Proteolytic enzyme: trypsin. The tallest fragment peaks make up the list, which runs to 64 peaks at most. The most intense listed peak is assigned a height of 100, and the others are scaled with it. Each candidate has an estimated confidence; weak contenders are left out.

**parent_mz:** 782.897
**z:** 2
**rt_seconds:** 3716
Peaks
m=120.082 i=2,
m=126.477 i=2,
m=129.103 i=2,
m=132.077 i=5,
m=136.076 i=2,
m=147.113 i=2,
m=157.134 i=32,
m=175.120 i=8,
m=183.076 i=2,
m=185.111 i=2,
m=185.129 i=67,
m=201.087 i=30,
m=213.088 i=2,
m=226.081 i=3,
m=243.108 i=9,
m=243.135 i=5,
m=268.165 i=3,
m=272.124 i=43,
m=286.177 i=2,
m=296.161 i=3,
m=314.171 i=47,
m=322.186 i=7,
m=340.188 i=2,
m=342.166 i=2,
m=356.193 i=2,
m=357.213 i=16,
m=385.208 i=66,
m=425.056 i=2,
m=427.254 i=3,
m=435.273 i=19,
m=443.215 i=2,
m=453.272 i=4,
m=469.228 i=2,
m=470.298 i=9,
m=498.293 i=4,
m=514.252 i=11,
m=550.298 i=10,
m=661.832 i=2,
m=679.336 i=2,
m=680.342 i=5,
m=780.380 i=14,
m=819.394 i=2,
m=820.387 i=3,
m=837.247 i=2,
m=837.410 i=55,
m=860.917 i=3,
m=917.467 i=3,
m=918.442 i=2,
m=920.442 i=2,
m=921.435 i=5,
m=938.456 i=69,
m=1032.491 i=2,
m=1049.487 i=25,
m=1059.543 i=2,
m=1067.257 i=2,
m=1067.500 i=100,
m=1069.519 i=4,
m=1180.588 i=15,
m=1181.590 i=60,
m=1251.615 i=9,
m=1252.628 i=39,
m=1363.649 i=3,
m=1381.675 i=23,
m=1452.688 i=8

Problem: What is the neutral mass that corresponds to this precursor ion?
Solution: 1563.779 Da, where the mass equals 2 times (m/z − 1.00728).

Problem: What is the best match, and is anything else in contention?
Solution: IAEAIETGTEDLFR
Posterior probability: 0.99

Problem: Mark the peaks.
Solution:
- 1067.500: y9
- 938.456: y8
- 185.129: b2
- 385.208: b4
- 837.410: y7
- 314.171: b3
- 272.124: AEA internal
- 157.134: a2
- 201.087: AE internal
- 1049.487: y9-H2O
- 435.273: y3
- 357.213: a4
- 1180.588: y10
- 780.380: y6
- 550.298: y4
- 1251.615: y11
- 470.298: a5
- 175.120: y1
- 322.186: y2
- 243.135: IE internal
- 921.435: y8-NH3
- 498.293: b5
- 1363.649: y12-NH3
- 820.387: y7-NH3
- 296.161: b3-H2O
- 920.442: y8-H2O
- 183.076: AE-H2O internal
- 679.336: y5
- 120.082: imm. F
- 819.394: y7-H2O
- 443.215: EAIE internal
- 286.177: a3

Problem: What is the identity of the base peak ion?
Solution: It is y9 at m/z 1067.500: the last 9 residues (ETGTEDLFR), charge 1+.

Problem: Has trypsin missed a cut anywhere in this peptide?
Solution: None present.

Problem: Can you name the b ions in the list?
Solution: b2, b3, b4 and b5.

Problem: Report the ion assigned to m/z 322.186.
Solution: That's y2 at m/z 322.186, in other words the last 2 residues (FR), charge 1+.